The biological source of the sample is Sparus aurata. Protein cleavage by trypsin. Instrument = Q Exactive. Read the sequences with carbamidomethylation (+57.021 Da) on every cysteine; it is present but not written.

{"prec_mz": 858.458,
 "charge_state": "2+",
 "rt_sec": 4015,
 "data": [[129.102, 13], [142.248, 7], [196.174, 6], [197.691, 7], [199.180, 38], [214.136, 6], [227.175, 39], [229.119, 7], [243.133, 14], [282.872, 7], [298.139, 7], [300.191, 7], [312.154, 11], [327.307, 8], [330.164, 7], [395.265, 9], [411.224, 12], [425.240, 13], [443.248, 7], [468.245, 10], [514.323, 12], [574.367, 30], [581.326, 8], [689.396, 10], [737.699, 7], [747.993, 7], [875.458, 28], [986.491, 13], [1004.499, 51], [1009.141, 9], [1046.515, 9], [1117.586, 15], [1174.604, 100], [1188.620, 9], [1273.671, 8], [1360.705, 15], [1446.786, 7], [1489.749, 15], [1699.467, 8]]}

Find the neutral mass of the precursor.
A neutral mass of 1714.901 Da follows from (m/z − 1.00728) × 2.

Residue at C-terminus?
Lysine (K)

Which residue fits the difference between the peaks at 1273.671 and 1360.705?
gap=87.034; residue=serine (S); residue mass=87.032

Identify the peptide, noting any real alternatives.
1. ILESVGIEADDTRLGK (confidence 0.99)

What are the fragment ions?
- 129.102: y1-H2O
- 199.180: a2
- 227.175: b2
- 243.133: int. LE
- 300.191: y3-NH3
- 312.154: int. LES-H2O
- 330.164: int. LES
- 425.240: b4-H2O
- 443.248: b4
- 574.367: y5
- 581.326: b6-H2O
- 689.396: y6
- 875.458: y8
- 986.491: y9-H2O
- 1004.499: y9
- 1117.586: y10
- 1174.604: y11
- 1273.671: y12
- 1360.705: y13
- 1489.749: y14